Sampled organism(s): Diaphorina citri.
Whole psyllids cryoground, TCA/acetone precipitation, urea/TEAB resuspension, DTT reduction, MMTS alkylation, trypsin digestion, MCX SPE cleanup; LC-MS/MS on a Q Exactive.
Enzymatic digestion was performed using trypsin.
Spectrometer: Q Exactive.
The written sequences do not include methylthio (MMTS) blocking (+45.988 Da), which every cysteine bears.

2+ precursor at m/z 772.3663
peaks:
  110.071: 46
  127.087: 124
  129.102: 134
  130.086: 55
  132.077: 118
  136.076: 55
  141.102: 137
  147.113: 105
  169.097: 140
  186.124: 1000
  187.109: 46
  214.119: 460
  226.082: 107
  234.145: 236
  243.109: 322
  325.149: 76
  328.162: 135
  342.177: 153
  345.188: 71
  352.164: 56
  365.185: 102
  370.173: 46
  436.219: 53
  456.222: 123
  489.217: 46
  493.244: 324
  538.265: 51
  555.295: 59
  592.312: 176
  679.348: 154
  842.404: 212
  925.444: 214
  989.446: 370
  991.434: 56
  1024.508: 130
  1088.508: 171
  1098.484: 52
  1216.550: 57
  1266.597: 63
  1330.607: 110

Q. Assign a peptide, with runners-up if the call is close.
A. NVNQVM(ox)YSVGAMSK
Assignment confidence: 0.99

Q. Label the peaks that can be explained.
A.
ion	m/z
y1-H2O+	129.102
y1-NH3+	130.086
Imm-Y	136.076
y1+	147.113
SV-H2O internal	169.097
a2+	186.124
SV internal	187.109
b2+	214.119
y2+	234.145
NQ internal	243.109
b3+	328.162
VNQ internal	342.177
y3+	365.185
y4+	436.219
b4+	456.222
y5+	493.244
b5-NH3+	538.265
b5+	555.295
y6+	592.312
y7+	679.348
y8+	842.404
y9-CH4SO+	925.444
y9+	989.446
y10-CH4SO+	1024.508
y10+	1088.508
y11+	1216.550
y12+	1330.607

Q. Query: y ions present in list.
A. y1, y2, y3, y4, y5, y6, y7, y8, y9, y10, y11 and y12.

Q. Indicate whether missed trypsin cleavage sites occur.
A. It has none.